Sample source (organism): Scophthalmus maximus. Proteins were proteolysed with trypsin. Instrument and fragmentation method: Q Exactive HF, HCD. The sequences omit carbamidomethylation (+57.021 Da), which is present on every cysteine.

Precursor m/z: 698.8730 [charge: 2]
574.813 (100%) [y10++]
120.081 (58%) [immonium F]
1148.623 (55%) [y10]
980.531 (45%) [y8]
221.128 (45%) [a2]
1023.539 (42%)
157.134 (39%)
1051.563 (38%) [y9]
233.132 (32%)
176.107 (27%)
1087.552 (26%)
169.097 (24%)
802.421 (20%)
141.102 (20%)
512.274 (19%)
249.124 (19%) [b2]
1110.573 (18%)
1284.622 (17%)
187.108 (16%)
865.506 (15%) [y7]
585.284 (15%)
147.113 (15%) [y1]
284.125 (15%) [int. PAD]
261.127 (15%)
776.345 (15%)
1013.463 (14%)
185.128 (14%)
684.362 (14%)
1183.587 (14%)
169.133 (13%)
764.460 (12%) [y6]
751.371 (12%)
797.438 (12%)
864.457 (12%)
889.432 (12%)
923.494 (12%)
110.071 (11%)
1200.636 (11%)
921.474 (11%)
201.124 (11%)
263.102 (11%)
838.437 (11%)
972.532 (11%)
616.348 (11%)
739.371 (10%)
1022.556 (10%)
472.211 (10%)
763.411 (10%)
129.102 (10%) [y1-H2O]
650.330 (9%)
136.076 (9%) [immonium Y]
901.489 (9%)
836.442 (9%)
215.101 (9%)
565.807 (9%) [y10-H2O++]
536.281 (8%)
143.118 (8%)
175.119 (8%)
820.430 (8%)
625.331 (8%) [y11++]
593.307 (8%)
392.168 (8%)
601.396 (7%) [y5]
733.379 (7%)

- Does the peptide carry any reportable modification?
  No modification to report.

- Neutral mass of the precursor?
  Evaluating 2 × (m/z − 1.00728) gives 1395.731 Da.

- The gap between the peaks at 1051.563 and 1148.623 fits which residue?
  Gap of 97.060 observed, consistent with residue mass 97.053 for proline (P).

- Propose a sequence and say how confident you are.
  1. FTPADTYLDLIK, 99%
Likely interfering peptide: M(ox)LMEDFSLSPEIVLHCR, charge 3, m/z 698.33; its peaks: y1 175.119, b2 261.127, b3 392.168, y3 472.211, y5 684.362, y8 1023.539, y9 1110.573